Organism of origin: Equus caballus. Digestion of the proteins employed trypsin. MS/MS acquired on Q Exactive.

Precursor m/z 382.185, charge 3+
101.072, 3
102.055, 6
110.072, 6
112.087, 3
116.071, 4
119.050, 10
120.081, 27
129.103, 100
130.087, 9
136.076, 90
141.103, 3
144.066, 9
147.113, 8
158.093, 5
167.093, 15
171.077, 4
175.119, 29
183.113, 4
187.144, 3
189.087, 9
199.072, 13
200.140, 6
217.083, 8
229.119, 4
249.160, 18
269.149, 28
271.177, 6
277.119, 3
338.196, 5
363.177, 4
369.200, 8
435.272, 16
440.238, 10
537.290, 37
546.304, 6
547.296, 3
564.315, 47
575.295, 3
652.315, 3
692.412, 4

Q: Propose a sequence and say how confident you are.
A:
#1 YIDTDPAH[+57.0215]R (prob. 90%)

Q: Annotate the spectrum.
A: [(110.072, "Imm-H"), (112.087, "Imm-R-NH3"), (136.076, "Imm-Y"), (158.093, "y(1)-NH3"), (175.119, "y(1)"), (189.087, "internal DT-CO"), (199.072, "internal DT-H2O"), (217.083, "internal DT"), (229.119, "internal ID"), (249.160, "a(2)"), (269.149, "y(4)(2+)"), (363.177, "internal PAH[+57.0215]"), (369.200, "y(2)"), (440.238, "y(3)"), (537.290, "y(4)"), (652.315, "y(5)")]

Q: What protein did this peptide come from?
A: Gelsolin (GSN, Q28372), residues 679 to 687; number of other genes with the same peptide: 1.

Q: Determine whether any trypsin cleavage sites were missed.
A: The peptide contains none.

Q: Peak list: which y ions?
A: y1, y2, y3, y4 and y5.

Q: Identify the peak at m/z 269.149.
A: Peak at m/z 269.149, assigned y(4)(2+): the last 4 residues (PAHR), charge 2+.